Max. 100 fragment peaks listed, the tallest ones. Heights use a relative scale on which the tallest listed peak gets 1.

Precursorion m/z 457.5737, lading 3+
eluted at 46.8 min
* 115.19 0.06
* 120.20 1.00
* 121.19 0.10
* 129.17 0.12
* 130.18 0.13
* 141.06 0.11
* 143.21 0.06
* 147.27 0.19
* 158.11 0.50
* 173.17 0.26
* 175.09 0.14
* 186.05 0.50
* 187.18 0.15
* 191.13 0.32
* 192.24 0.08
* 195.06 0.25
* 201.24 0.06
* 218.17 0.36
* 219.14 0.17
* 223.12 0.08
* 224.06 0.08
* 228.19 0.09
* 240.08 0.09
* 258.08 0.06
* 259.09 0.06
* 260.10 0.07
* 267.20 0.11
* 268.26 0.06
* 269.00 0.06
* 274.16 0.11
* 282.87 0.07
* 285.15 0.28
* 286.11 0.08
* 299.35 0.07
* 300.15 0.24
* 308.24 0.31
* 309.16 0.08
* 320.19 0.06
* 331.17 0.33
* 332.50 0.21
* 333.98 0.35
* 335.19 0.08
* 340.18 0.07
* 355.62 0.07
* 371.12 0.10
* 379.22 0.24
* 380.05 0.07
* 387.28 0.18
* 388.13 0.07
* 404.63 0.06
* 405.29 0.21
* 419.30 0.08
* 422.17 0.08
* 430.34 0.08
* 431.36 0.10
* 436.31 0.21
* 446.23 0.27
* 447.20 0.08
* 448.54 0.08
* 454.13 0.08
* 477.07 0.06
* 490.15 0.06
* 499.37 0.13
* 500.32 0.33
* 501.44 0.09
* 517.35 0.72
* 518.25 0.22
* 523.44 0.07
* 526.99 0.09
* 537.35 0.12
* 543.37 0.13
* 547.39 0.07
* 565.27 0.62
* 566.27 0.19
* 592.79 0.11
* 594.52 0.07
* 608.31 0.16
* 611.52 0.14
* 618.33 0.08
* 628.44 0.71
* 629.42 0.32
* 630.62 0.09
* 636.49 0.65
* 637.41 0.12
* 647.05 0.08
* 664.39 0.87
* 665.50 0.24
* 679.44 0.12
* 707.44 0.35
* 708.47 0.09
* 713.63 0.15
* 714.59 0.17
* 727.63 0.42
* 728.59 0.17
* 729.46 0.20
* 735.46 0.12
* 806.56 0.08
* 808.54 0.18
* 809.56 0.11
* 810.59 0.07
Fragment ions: Imm-F (120.20), y1-H2O+ (129.17), y1+ (147.27), b2+ (195.06), y2+ (218.17), b3+ (308.24), y3+ (331.17), b4+ (379.22), b4+ isotope (380.05), b5+ (436.31), y4+ (446.23), y4+ isotope (447.20), y5-NH3+ (500.32), y5-NH3+ isotope (501.44), y5+ (517.35), y5+ isotope (518.25), b6+ (565.27), b6+ isotope (566.27), b7-H2O+ (618.33), y6+ (664.39), y6+ isotope (665.50), b8+ (707.44), b8+ isotope (708.47), y7+ (735.46)
Peptide: GHLAGEAAFADLAK
Match confidence: 0.99
Modifications: none
Calculated mass: 1369.6990 Da
Mass error: +0.2 ppm
Intensity explained: 40%
Neutral mass: 1369.699 Da
Order not fixed by the main ion series: G1-H2

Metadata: Biological source: Methylorubrum extorquens PA1. Recorded for this sample: strain: PA1; material: bacterial cells. Protease: trypsin. The peptide ions were fragmented by HCD; the mass spectrometer was Orbitrap Fusion. Low-resolution MS/MS; allow 0.5 m/z on fragment masses.